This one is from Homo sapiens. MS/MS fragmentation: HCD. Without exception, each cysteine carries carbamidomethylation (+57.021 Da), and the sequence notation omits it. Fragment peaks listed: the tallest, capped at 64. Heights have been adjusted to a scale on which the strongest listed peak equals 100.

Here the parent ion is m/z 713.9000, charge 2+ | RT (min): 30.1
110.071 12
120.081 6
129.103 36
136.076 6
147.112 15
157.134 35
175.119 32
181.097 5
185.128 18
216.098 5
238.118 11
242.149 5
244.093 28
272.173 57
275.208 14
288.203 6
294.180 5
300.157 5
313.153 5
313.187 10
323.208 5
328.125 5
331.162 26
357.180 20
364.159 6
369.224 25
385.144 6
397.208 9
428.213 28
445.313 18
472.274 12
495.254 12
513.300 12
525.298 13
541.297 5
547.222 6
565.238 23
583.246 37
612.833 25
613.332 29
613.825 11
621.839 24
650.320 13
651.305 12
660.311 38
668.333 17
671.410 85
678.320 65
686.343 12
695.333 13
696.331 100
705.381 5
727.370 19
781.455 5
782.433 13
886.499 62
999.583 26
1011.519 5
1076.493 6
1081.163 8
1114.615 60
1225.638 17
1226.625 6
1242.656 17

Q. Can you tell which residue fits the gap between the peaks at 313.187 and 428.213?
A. gap=115.026; residue=aspartate (D); residue mass=115.027

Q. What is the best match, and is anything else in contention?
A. ALQDLSQPEGLKK, probability 0.99

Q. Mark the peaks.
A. 671.410 [y6], 886.499 [y8], 1114.615 [y10], 129.103 [y1-18], 157.134 [a2], 613.332 [y11-18^2 13C], 428.213 [b4], 999.583 [y9], 612.833 [y11-18^2], 621.839 [y11^2], 445.313 [y4], 185.128 [b2], 1242.656 [y11], 1225.638 [y11-17], 147.112 [y1], 275.208 [y2], 782.433 [y7-17], 513.300 [a5], 313.187 [b3], 397.208 [int. PEGL], 705.381 [precursor-17^2], 541.297 [b5], 300.157 [int. EGL], 781.455 [y7-18], 313.153 [int. SQP]

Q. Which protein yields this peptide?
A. Methionine synthase (MTR, Q99707), residues 4 to 16.